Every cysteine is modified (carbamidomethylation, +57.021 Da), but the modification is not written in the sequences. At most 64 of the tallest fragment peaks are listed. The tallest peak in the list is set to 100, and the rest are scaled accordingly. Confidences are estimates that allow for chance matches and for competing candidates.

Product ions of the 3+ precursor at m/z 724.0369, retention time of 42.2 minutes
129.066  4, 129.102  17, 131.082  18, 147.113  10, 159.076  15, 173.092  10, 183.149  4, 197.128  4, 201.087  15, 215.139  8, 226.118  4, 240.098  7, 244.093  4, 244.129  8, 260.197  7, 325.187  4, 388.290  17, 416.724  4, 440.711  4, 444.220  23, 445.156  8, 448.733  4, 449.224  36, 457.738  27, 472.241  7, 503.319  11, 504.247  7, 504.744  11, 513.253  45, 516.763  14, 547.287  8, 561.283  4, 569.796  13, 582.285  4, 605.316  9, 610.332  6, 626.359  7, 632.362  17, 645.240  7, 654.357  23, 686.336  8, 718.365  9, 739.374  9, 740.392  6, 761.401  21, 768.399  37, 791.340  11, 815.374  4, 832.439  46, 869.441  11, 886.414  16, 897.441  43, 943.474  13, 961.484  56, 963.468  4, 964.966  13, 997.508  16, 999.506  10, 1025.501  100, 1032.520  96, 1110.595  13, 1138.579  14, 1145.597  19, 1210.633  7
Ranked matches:
1. SAERPLNEQIAEAEEDKIK (confident)
Calculated monoisotopic mass: 2169.0913 Da
Precursor mass error: -1.1 ppm
Cleavages seen: 15 of 18
Protein's organism: Homo sapiens
Peak annotations:
m/z 1025.501: b9
m/z 1032.520: y9
m/z 961.484: y8
m/z 832.439: y7
m/z 513.253: b9^2+
m/z 897.441: b8
m/z 768.399: b7
m/z 449.224: b8^2+
m/z 444.220: b4
m/z 654.357: b6
m/z 761.401: y6
m/z 1145.597: y10
m/z 131.082: a2
m/z 388.290: y3
m/z 129.102: y1-H2O
m/z 632.362: y5
m/z 997.508: y17-H2O^2+
m/z 201.087: AE internal
m/z 159.076: b2
m/z 1138.579: b10
m/z 516.763: y9^2+
m/z 1110.595: a10
m/z 569.796: b10^2+
m/z 943.474: y8-H2O
m/z 503.319: y4
m/z 869.441: a8
m/z 504.744: b9-NH3^2+
m/z 147.113: y1
m/z 173.092: AE-CO internal
m/z 718.365: p-NH3^3+
m/z 605.316: b11^2+
m/z 445.156: AEED internal
m/z 244.129: DK internal
m/z 626.359: a6
m/z 472.241: y8-H2O^2+
m/z 260.197: y2
m/z 504.247: b9-H2O^2+
m/z 582.285: PLNEQ internal
m/z 440.711: b8-NH3^2+
m/z 416.724: y7^2+
m/z 561.283: b10-NH3^2+
m/z 244.093: NE internal
m/z 325.187: PLN internal

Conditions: Sample source (organism): Homo sapiens. Fragmented by HCD.